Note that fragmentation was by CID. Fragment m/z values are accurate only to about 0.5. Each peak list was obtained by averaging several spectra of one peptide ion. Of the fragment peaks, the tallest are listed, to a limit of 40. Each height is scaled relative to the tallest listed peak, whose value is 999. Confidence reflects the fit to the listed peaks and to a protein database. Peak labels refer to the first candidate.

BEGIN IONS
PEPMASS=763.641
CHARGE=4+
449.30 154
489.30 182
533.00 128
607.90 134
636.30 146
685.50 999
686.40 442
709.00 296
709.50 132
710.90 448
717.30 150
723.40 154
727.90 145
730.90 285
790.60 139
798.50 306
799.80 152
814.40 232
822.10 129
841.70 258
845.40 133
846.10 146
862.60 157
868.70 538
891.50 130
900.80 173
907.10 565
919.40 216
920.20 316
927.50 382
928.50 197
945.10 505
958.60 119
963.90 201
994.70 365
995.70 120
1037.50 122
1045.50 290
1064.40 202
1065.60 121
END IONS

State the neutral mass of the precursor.
Neutral mass: 3050.535 Da; formula: (m/z − 1.00728) × 4.

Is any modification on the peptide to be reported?
No, there is none to report.

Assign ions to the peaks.
449.30: b4
489.30: y5
533.00: y10^2
636.30: b12^2
685.50: y7
686.40: y7 M+1
730.90: y22^3
798.50: y8
814.40: y24^3
841.70: y16^2
862.60: b7 or y25-18^3
868.70: y25^3
907.10: y26^3
919.40: b8
927.50: y9
928.50: y9 M+1
945.10: b18^2
994.70: b19^2

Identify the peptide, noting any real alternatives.
1) YGLDYLHGTGHGVGSFLNVHELPVGIGSR, 0.99

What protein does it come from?
Uncharacterized peptidase C22G7.01c (SPAC22G7.01c, Q09795), residues 461 to 489.

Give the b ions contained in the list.
b4, b8, b12, b18 and b19.

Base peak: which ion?
m/z 685.50: y7, the last 7 residues (PVGIGSR), charge 1+.

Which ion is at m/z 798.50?
At m/z 798.50: y8, corresponding to the last 8 residues (LPVGIGSR), charge 1+.